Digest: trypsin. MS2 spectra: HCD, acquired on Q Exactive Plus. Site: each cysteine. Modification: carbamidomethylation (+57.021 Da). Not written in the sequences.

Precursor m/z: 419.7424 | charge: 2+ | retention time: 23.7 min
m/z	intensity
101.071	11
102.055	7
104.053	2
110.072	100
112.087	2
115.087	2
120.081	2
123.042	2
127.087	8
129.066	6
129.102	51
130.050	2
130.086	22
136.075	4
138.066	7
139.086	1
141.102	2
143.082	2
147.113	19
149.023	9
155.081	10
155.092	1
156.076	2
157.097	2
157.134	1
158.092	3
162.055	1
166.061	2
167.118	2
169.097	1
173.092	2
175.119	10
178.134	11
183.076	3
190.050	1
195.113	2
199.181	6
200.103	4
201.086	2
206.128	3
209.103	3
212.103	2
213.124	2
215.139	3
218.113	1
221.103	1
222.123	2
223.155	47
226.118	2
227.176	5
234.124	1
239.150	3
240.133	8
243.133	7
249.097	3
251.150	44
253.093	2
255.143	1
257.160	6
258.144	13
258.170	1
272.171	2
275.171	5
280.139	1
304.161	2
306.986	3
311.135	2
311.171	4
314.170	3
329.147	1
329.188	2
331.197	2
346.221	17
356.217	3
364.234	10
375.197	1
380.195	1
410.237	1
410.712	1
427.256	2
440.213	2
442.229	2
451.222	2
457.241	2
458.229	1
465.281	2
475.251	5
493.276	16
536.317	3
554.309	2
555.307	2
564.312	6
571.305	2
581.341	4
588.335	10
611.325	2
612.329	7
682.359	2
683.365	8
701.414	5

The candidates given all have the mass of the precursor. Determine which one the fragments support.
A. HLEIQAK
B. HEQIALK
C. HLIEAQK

Result: C, HLIEAQK. Matching b and y ions: 7 for A, 2 for B and 9 for C.

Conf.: confident
Ions assigned: y1 (147.113) | y2 (275.171) | y4 (475.251) | y5 (588.335) | y6 (701.414) | b2 (251.150) | b3 (364.234) | b4 (493.276) | b5 (564.312) | y1-18 (129.102) | y1-17 (130.086) | y2-18 (257.160) | y2-17 (258.144) | y4-18 (457.241) | y4-17 (458.229) | y5-17 (571.305) | b3-18 (346.221) | a2 (223.155) | a4 (465.281) | a5 (536.317) | internal EA-28 (173.092) | internal EA-18 (183.076) | internal LI-28 (199.181) | internal AQ (200.103) | internal EA (201.086) | internal IE-28 (215.139) | internal LI (227.176) | internal IE (243.133) | internal EAQ-18 (311.135) | internal IEA (314.170) | internal EAQ (329.147) | internal LIE (356.217) | internal LIEA (427.256) | internal IEAQ (442.229) | Imm-Q (101.071) | Imm-E (102.055) | Imm-H (110.072)